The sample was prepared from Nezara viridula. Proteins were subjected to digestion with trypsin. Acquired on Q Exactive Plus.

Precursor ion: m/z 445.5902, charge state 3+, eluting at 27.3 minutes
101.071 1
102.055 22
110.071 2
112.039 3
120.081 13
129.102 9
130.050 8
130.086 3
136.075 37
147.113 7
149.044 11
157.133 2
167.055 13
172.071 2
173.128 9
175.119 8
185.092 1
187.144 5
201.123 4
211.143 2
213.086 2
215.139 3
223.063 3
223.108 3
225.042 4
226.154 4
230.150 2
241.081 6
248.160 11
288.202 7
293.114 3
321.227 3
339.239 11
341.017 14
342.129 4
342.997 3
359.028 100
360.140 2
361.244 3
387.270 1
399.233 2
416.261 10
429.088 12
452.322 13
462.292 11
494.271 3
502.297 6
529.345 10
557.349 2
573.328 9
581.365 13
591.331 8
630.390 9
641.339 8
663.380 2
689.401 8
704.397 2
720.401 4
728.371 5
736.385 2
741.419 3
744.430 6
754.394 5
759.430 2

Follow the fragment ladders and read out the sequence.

The uncharged mass of the precursor at m/z 445.5902 (3+) is 1333.749 Da.

y-ion ladder, read starting at the C-terminus, from H2O plus a proton (19.018):
y1 147.113: +128.095 = K
y2 248.160: +101.047 = T
y3 361.244: +113.084 = L/I
y4 462.292: +101.048 = T
y5 591.331: +129.039 = E
y6 754.394: +163.063 = Y
Last y -> MH+ (whole peptide): 580.36 = an unresolved gap

The b-ion series, read from the N-terminus, with a start of 1.007 (one proton):
b2 226.154: +225.147 = possibly K + P
b3 339.239: +113.085 = L/I
b4 452.322: +113.083 = L/I
b5 581.365: +129.043 = E
b6 744.430: +163.065 = Y

The steps fix [gap 225.147]LLEYETLTK, where a mass stands for residues that they leave open. Each L may be isoleucine.

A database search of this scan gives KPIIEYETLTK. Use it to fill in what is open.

Gap 225.147 -> KP (225.148)
Its calculated mass is 1333.749 Da, and the precursor gives 1333.749.

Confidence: almost certain, 99%
Fragment annotation:
102.055,Imm-E
129.102,y1-H2O
130.086,y1-NH3
136.075,Imm-Y
147.113,y1
226.154,b2
230.150,y2-H2O
248.160,y2
321.227,b3-H2O
339.239,b3
361.244,y3
452.322,b4
462.292,y4
573.328,y5-H2O
581.365,b5
591.331,y5
736.385,y6-H2O
744.430,b6
754.394,y6